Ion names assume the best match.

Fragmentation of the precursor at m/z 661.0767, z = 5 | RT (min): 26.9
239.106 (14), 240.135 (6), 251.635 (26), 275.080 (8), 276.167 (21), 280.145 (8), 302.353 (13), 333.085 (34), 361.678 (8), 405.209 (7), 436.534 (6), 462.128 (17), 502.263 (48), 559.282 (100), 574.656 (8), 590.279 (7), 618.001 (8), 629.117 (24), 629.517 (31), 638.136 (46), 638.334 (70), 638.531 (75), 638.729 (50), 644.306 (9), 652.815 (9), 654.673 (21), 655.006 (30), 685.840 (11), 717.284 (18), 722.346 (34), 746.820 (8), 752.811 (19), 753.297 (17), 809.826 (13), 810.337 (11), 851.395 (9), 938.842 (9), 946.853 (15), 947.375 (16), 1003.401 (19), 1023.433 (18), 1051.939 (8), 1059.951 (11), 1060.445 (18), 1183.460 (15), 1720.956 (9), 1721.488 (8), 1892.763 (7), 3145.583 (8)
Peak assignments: [(276.167, "y2"), (405.209, "y3"), (502.263, "y4"), (251.635, "y4(2+)"), (559.282, "y5"), (280.145, "y5(2+)"), (722.346, "y6"), (361.678, "y6(2+)"), (851.395, "y7"), (1023.433, "y9"), (1183.460, "y10"), (717.284, "b13(2+)"), (752.811, "b14(2+)"), (809.826, "b15(2+)"), (946.853, "b17(2+)"), (1003.401, "b18(2+)"), (1059.951, "b19(2+)"), (333.085, "int. C(cam)GD"), (462.128, "int. C(cam)GDE"), (1060.445, "b19(2+) M+1")]
Candidates, best first:
1) KKDKDDDGGEDDDANC(cam)NLIC(cam)GDEYGPETR: 0.90
Modified residues: carbamidomethylation on C16 and carbamidomethylation on C20
Monoisotopic mass: 3300.3419 Da
Explained intensity: 46%
Backbone bonds with an ion: 13 of 28
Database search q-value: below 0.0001
Organism: Homo sapiens
Neutral mass: 3300.347 Da
Order not fixed by the main ion series: K1-D13, C16-N17, G21-D22, T28-R29

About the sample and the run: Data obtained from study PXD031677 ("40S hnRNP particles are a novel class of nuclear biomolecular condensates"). The analysed material came from Homo sapiens. Digest: trypsin.